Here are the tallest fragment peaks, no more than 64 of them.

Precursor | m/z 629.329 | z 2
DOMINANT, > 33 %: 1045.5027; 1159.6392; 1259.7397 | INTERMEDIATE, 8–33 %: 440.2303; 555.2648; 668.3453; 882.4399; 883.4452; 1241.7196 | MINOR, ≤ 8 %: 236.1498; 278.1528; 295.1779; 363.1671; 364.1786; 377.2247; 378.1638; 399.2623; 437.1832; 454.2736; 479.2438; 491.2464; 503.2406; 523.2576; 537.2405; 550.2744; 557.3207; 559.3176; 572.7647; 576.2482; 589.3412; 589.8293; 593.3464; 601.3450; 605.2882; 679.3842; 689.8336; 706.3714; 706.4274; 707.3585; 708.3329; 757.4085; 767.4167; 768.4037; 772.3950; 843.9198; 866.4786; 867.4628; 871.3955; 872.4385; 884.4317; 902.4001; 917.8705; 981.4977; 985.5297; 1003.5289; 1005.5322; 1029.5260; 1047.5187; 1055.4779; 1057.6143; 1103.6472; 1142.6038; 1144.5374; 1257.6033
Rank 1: LVYDVLDQHR
Match probability: 99%
Calculated monoisotopic mass: 1256.6513 Da; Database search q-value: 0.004; Precursor neutral mass: 1256.643 Da; Termini: one end was not made by the enzyme
Peak labels: 440.2303 -> y3 | 555.2648 -> y4 | 668.3453 -> y5 | 767.4167 -> y6 | 882.4399 -> y7 | 1045.5027 -> y8 | 523.2576 -> y8^2+ | 491.2464 -> b4 | 378.1638 -> int. VYD | 883.4452 -> y7 isotope

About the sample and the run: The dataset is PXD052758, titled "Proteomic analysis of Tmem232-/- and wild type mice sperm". The sample analysed here came from Mus musculus. The study asks how loss of the transmembrane protein TMEM232 causes immotile, malformed sperm and male infertility in mice. Sperm from caudal epididymides of three Tmem232 knockout and three wild-type adult mice were compared by TMT-labelled quantitative proteomics. Experimental condition: material: sperm from caudal epididymis; time: 8 weeks old; multiplexed genotypes: Tmem232 knockout and wild type. Digestion: trypsin. Source instrument: timsTOF Pro. Charge deconvolution was applied to those fragments whose charge was readable.